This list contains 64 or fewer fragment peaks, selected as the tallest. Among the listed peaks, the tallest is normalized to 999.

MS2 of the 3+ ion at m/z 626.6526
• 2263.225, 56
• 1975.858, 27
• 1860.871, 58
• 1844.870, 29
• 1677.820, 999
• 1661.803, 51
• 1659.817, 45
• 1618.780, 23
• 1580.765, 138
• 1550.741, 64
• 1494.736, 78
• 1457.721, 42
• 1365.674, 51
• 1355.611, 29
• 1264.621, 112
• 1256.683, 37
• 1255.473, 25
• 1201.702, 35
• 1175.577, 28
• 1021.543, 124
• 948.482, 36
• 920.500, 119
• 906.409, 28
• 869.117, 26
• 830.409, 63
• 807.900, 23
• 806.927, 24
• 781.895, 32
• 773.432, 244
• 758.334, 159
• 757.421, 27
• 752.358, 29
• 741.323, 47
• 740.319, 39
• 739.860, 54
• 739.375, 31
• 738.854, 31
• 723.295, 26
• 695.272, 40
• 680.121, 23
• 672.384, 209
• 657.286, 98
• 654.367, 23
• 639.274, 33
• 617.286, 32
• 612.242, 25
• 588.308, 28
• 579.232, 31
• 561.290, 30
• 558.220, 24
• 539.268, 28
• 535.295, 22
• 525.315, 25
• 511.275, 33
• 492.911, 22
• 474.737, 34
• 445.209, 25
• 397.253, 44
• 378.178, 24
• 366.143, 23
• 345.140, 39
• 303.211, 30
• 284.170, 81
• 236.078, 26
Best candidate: TVPSQTGGETFTFQIHK (very strong)
Precursor error: +2.2 ppm; Bonds covered: 11 of 16; Protein: Histone acetyltransferase type B catalytic subunit (Hat1, Q8BY71); Taxon: Mus musculus; Stretches of unproven order: T1-V2, S4-Q5, G7-E9, H16-K17
Peak annotations: 284.170 y(2), 345.140 int(TGGE), 397.253 y(3), 511.275 y(8)²⁺, 525.315 y(4), 672.384 y(5), 738.854 y(13)-NH3²⁺, 773.432 y(6), 781.895 y(14)-H2O²⁺, 830.409 y(15)-H2O²⁺, 920.500 y(7), 1021.543 y(8), 1264.621 y(11), 1365.674 y(12), 1580.765 y(14), 1659.817 y(15)-H2O, 1677.820 y(15)

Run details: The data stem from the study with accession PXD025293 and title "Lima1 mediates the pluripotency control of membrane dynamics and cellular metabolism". Sample source (organism): Mus musculus. Sample conditions: treatment: proximity-dependent biotinylation of Lima1 interactors; extract: anti-biotin antibody enrichment of biotinylated peptides. The digest was prepared with trypsin. MS instrument: timsTOF Pro. Charge deconvolution was applied to those fragments whose charge was readable.